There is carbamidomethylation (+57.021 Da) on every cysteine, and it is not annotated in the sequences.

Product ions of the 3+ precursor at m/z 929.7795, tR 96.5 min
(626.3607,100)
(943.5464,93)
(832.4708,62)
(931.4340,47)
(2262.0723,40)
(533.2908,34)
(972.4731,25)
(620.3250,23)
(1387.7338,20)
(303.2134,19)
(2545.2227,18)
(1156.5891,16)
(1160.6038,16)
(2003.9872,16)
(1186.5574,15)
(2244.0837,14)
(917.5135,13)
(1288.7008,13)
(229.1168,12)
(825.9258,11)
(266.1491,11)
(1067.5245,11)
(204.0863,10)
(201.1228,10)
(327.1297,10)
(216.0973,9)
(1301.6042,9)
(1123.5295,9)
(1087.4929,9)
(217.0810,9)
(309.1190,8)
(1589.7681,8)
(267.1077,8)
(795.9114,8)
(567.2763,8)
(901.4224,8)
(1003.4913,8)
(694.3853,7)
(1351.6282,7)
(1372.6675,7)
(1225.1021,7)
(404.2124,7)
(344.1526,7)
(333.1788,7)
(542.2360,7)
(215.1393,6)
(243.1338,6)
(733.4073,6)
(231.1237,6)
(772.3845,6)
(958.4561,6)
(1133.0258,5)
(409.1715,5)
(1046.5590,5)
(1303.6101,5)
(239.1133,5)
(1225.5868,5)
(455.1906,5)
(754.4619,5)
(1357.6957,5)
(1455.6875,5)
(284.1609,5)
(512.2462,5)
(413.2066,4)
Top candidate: [+42.0106]-AEPSVEEGDLESDVKNEYKPPEKR
How sure: 90%
Competing matches: none found
Modified residues: acetylation on the N-terminus | Formula: C119H187N31O46 | Monoisotopic mass: 2786.3246 Da | Precursor error: -2.9 ppm | Intensity explained: 31% | Cleavages seen: 11 of 23 | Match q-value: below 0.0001 | From protein: Rho GDP-dissociation inhibitor-related (G4VK76) | Protein's organism: Schistosoma mansoni
Ion assignments: 266.1491 internal-PSV-18 | 284.1609 internal-PSV | 303.2134 y(2) | 409.1715 b(4)-18 | 626.3607 y(5) | 694.3853 y(11)^2 | 754.4619 y(6) | 917.5135 y(7) | 1046.5590 y(8) | 1160.6038 y(9) | 1288.7008 y(10) | 2003.9872 y(17) | 2244.0837 y(19)-18 | 2262.0723 y(19) | 2545.2227 y(22)

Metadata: Species of origin: Schistosoma mansoni. Conditions of this sample: material: male posterior third (back end); time: adult, 45 days after mouse infection; sex: male. The proteins were cleaved with trypsin.